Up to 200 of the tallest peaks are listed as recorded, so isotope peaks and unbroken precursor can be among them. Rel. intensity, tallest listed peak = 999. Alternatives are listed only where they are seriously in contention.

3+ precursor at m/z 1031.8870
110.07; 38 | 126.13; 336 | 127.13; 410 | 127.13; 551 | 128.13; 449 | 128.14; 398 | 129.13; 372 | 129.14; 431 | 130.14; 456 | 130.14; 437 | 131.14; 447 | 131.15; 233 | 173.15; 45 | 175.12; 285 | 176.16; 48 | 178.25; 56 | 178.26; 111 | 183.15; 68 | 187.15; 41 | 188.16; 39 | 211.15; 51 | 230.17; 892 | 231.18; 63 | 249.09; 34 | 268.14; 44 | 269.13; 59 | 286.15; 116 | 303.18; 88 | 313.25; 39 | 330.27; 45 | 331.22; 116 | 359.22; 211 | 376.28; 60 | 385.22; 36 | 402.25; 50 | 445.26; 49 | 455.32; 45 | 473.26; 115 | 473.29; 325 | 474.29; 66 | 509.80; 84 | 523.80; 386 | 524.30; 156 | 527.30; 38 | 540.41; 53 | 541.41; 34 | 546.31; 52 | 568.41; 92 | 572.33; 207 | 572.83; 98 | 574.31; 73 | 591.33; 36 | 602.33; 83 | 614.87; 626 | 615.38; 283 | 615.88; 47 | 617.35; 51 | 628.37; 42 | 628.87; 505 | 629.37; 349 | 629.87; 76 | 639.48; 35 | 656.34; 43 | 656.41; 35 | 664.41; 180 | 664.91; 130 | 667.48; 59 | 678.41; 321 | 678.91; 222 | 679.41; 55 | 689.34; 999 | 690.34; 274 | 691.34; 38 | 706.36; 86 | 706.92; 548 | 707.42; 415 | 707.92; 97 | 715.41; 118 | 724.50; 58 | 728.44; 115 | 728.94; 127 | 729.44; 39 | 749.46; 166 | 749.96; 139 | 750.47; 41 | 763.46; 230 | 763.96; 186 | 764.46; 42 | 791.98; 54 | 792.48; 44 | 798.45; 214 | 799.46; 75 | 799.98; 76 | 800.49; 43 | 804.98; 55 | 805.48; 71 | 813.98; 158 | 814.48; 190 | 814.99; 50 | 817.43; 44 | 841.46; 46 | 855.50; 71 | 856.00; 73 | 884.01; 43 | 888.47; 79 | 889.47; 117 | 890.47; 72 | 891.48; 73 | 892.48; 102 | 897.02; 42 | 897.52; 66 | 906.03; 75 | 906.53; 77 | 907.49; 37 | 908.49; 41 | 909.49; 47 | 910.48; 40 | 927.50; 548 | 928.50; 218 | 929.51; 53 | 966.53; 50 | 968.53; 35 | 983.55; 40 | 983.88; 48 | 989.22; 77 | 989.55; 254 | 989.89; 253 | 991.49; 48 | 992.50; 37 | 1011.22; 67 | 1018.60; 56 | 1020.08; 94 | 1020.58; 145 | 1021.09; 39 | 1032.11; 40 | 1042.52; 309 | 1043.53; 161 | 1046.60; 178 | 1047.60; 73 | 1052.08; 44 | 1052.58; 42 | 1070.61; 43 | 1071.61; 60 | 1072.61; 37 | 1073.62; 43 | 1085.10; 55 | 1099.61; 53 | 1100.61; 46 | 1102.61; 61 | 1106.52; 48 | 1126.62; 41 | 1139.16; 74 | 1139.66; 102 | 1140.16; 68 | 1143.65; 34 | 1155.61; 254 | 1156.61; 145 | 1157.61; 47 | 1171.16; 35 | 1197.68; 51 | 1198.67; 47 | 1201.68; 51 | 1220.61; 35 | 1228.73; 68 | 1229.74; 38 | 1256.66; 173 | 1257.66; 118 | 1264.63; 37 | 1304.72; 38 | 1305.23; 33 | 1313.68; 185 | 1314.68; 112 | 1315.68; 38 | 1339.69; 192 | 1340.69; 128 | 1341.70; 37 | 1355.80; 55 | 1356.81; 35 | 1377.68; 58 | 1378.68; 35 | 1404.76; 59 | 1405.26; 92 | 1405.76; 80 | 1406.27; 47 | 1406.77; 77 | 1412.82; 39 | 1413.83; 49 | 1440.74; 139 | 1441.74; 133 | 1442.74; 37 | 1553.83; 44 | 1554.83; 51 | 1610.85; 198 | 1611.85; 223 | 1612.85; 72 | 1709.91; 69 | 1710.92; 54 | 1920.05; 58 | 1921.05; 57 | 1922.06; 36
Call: [+229.1629]-ENTDK[+229.1629]PIVGLTM[+15.9949]TIDEM[+15.9949]LEAVQR [99%]
Mods: a TMT 6/10/11-plex tag on the N-terminus, a TMT 6/10/11-plex tag on K5, oxidation on M12 and oxidation on M17
Precursor error: +8.2 ppm
Backbone bonds with an ion: 19 of 22
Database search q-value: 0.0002
From protein: Methyl-accepting chemotaxis sensory transducer (Dhaf_4636, B8FXN6)
Taxon: Desulfitobacterium hafniense
Residues the ladder does not order: M12-I14, E16-M17
Labelled peaks:
175.12	y1
303.18	y2
402.25	y3
473.29	y4
602.33	y5
715.41	y6
991.49	y8
1106.52	y9
359.22	b1
473.26	b2
574.31	b3
689.34	b4
1046.60	b5
523.80	b5(2+)
1143.65	b6
572.33	b6(2+)
628.87	b7(2+)
1355.80	b8
678.41	b8(2+)
1412.82	b9
706.92	b9(2+)
763.46	b10(2+)
813.98	b11(2+)
1052.08	b15(2+)
286.15	y2-NH3
385.22	y3-NH3
798.45	y7-CH4SO
927.50	y8-CH4SO
1042.52	y9-CH4SO
1155.61	y10-CH4SO
1256.66	y11-CH4SO
1126.62	b6-NH3
804.98	b11-H2O(2+)
331.22	a1
445.26	a2
546.31	a3
1018.60	a5
568.41	internal K[+229.1629]PI
667.48	internal K[+229.1629]PIV
230.17	intact tag
126.13	tag reporter
127.13	tag reporter
127.13	tag reporter
128.13	tag reporter
128.14	tag reporter
129.13	tag reporter
129.14	tag reporter
130.14	tag reporter
130.14	tag reporter
131.14	tag reporter
131.15	tag reporter
231.18	intact tag M+1
474.29	y4 M+1
524.30	b5(2+) M+1
572.83	b6(2+) M+1
629.37	b7(2+) M+1
629.87	b7(2+) M+2
678.91	b8(2+) M+1
679.41	b8(2+) M+2
690.34	b4 M+1
691.34	b4 M+2
707.42	b9(2+) M+1
707.92	b9(2+) M+2
763.96	b10(2+) M+1
764.46	b10(2+) M+2
799.46	y7-CH4SO M+1
805.48	b11-H2O(2+) M+1
814.48	b11(2+) M+1
814.99	b11(2+) M+2
928.50	y8-CH4SO M+1
929.51	y8-CH4SO M+2
992.50	y8 M+1
1043.53	y9-CH4SO M+1
1047.60	b5 M+1
1052.58	b15(2+) M+1
1156.61	y10-CH4SO M+1
1157.61	y10-CH4SO M+2
1257.66	y11-CH4SO M+1
1356.81	b8 M+1
1413.83	b9 M+1

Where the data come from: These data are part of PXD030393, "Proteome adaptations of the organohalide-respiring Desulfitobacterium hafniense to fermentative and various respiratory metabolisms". Source organism: Desulfitobacterium hafniense DCB-2. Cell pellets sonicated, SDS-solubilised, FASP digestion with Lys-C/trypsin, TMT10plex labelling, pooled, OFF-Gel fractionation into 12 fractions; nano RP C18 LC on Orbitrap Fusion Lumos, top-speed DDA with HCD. The sample: strain: DCB-2; material: cells; extract: OFF-Gel peptide fraction; fraction: 01. Protein digestion was performed with trypsin. The peptide ions were fragmented by HCD; the mass spectrometer was Orbitrap Fusion Lumos.